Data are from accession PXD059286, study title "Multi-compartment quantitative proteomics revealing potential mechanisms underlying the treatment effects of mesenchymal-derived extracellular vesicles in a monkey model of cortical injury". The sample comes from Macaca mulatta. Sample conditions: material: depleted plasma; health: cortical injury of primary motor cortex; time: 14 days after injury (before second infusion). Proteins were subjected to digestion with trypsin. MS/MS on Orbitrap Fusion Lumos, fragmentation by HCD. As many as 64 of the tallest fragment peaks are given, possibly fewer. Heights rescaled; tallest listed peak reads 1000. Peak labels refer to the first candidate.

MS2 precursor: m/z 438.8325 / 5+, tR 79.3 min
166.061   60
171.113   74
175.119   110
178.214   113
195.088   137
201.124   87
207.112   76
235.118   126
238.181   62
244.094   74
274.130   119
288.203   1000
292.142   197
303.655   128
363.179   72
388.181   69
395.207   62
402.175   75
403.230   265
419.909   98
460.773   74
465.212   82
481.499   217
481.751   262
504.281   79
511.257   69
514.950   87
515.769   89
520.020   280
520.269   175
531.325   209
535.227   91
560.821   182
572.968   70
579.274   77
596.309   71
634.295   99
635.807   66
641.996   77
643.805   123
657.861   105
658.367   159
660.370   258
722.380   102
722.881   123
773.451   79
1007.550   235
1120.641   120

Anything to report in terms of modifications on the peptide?
No reportable modification.

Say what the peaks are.
175.119 = y(1) +R; 288.203 = y(2) +L; 403.230 = y(3) +D; 531.325 = y(4) +K; 660.370 = y(5) +E; 773.451 = y(6) +L; 1007.550 = y(8) +SF; 504.281 = y(8)^2; 1120.641 = y(9) +L; 560.821 = y(9)^2; 419.909 = y(10)^3 +H; 657.861 = y(11)^2 +G; 722.380 = y(12)^2 +E; 514.950 = y(13)^3 +V; 171.113 = b(2) +LG; 395.207 = b(12)^3; 635.807 = b(13)^2 +S; 195.088 = internal-GH; 201.124 = internal-LS; 235.118 = internal-PH; 244.094 = internal-AGD; 292.142 = internal-GPH; 363.179 = internal-GPHA; 658.367 = y(11)^2+i; 722.881 = y(12)^2+i

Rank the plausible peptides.
LGPHAGDVEGHLSFLEKDLR
Probability correct: 0.99

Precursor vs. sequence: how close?
Calculated m/z: 438.8319; error: +1.5 ppm.